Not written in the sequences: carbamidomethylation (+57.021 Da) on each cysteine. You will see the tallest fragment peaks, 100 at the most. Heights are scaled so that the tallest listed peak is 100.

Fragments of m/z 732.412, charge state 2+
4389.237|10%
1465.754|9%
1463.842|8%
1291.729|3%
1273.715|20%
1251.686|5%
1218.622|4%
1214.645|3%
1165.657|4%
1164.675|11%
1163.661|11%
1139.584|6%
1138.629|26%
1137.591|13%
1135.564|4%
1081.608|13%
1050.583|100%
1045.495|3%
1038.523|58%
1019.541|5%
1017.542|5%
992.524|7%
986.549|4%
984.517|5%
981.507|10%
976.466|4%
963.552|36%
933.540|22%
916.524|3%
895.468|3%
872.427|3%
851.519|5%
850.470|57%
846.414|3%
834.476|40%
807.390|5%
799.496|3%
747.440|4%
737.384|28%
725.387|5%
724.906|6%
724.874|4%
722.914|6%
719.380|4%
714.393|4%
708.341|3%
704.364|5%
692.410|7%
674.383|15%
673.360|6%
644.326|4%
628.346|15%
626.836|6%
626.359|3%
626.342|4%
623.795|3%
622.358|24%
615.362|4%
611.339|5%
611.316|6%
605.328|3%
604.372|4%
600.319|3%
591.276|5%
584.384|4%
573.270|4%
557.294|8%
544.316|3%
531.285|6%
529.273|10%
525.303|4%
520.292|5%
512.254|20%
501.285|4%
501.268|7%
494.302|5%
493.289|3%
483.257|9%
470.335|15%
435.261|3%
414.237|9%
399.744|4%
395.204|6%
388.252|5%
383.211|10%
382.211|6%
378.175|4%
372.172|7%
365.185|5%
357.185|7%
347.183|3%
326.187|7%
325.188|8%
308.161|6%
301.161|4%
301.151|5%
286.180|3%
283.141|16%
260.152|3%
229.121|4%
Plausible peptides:
* ATQISLLDQSFLK (prob. 99%)
Mods: none | Calculated mass: 1462.8031 Da | Explained intensity: 37% | Bonds covered: 8 of 12 | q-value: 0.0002 | Observed mass: 1462.809 Da | Residues the ladder does not order: A1-T2, S10-K13
Annotation: {"1050.583": "y9", "850.470": "y7", "963.552": "y8", "737.384": "y6", "622.358": "y5", "1273.715": "y11-H2O", "283.141": "b3-H2O", "1164.675": "y10 13C", "1163.661": "y10", "483.257": "b5-H2O", "414.237": "b4", "501.268": "b5", "494.302": "y4", "301.151": "b3", "719.380": "y6-H2O", "605.328": "y5-NH3", "1291.729": "y11"}
Further peaks fit a co-eluting peptide: NPIGFVSYNPLLK [z=2] - b3 325.188, b4 382.211, y4 470.335, b6 628.346, y6 747.440, y7 834.476, y8 933.540

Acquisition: Source organism: Adineta vaga. The sample: material: whole animal soluble protein extract. Enzyme used for proteolysis: trypsin. Spectra were acquired on timsTOF Pro.